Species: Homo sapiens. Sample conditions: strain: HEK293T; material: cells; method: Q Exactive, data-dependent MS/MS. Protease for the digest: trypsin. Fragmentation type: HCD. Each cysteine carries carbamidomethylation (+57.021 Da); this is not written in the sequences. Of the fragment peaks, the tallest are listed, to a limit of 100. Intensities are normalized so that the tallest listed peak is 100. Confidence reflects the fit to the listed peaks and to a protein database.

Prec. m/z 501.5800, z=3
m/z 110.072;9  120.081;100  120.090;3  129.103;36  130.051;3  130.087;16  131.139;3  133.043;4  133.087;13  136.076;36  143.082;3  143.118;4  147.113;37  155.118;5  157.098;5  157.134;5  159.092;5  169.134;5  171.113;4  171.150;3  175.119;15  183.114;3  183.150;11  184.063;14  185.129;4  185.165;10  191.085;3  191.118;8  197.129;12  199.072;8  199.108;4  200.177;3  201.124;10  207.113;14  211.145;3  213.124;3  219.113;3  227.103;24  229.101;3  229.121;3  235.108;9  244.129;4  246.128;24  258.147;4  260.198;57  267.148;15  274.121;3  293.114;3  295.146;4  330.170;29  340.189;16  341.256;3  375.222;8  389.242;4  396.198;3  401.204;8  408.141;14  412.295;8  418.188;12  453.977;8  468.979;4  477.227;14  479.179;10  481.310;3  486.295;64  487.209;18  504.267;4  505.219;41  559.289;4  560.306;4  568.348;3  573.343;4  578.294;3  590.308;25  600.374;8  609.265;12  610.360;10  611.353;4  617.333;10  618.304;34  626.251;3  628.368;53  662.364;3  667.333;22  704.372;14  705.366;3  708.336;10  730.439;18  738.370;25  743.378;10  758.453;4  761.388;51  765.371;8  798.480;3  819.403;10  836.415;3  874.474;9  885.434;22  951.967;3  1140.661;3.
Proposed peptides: {"RTCSIFAYEDIK": 0.90}
PTMs: only the fixed ones | Precursor mass error: -3.6 ppm | Protein's organism: Homo sapiens | Neutral mass: 1501.718 Da
What each peak is: imm(F) = 120.081; y2 = 260.198; b4 = 505.219; y1 = 147.113; imm(Y) = 136.076; y1-H2O = 129.103; b5 = 618.304; a5 = 590.308; y6 = 738.370; y7 = 885.434; y5 = 667.333; b4-H2O = 487.209; y1-NH3 = 130.087; int. YED = 408.141; a4 = 477.227; b3 = 418.188; int. AYED = 479.179; b6 = 765.371; y3 = 375.222; y4 = 504.267; imm(C(cam)) = 133.043; b7 = 836.415